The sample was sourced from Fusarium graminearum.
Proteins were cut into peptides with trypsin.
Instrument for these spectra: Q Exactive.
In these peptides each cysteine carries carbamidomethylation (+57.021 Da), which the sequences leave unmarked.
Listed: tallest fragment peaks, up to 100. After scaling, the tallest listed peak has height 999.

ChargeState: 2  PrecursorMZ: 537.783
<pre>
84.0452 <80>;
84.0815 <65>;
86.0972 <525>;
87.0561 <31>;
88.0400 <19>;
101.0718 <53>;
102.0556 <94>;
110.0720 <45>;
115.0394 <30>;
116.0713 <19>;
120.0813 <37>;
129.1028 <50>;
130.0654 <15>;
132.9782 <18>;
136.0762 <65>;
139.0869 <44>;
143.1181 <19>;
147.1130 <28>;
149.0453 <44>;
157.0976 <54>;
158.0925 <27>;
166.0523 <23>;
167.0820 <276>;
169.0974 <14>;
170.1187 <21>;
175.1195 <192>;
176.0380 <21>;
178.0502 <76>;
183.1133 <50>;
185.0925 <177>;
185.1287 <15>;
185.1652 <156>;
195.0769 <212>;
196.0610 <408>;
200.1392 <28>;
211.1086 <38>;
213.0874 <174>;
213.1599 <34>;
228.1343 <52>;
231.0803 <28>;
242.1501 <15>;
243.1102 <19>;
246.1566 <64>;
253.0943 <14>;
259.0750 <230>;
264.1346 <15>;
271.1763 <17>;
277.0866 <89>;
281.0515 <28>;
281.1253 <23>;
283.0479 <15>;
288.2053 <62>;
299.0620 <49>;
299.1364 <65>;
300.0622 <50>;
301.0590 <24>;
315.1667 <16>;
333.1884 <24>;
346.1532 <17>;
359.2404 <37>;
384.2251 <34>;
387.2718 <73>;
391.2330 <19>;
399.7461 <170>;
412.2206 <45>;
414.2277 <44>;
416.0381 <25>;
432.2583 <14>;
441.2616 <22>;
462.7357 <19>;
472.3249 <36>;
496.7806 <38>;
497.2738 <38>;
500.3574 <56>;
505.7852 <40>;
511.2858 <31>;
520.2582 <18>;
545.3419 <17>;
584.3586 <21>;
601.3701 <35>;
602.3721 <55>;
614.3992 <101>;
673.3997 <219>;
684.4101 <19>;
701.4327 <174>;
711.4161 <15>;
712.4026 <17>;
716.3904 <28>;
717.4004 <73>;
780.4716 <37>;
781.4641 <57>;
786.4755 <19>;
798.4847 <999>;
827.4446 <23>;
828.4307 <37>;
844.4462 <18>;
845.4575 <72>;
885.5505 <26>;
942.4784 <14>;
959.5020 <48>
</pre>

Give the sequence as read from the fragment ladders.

The precursor has m/z 537.783 and charge 2+, which gives a neutral mass of 1073.551 Da.

y fragments, read from the C-terminus, starting with one water and one proton (19.018):
y1 175.1195: +156.1017 = R
y2 288.2053: +113.0858 = L/I
y3 387.2718: +99.0665 = V
y4 500.3574: +113.0856 = L/I
y5 614.3992: +114.0418 = N
y6 701.4327: +87.0335 = S
y7 798.4847: +97.0520 = P
MH+ minus the last y ion: 276.07 = a mass that would fit E + M(+15.99)

That gives [gap 276.07]PSNLVLR; these steps do not settle the rest. L stands for leucine or isoleucine, which have the same mass.

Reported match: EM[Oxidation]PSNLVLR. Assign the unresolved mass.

The gap of 276.07 is EM[Oxidation], calculated 276.078.
Whole peptide: calculated 1073.554 Da, measured 1073.551.

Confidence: near certain, 99%
Assignments: 798.4847 -> y7 | 86.0972 -> immonium L/I | 167.0820 -> int. PS-H2O | 259.0750 -> b2-H2O | 175.1195 -> y1 | 185.0925 -> int. PS | 701.4327 -> y6 | 213.0874 -> b2-CH4SO | 399.7461 -> y7 2+ | 185.1652 -> int. LV-CO | 614.3992 -> y5 | 102.0556 -> a1 | 277.0866 -> b2 | 84.0452 -> immonium E-H2O | 387.2718 -> y3 | 299.1364 -> int. PSN | 288.2053 -> y2 | 781.4641 -> y7-NH3 | 500.3574 -> y4 | 157.0976 -> int. PS-CO | 228.1343 -> int. NL | 412.2206 -> int. PSNL | 505.7852 -> prec-CH4SO 2+ | 780.4716 -> y7-H2O | 213.1599 -> int. LV | 87.0561 -> immonium N | 511.2858 -> int. PSNLV | 200.1392 -> int. NL-CO | 158.0925 -> y1-NH3 | 281.1253 -> int. PSN-H2O | 684.4101 -> y6-NH3 | 391.2330 -> y7-NH3 2+ | 271.1763 -> y2-NH3 | 315.1667 -> int. SNL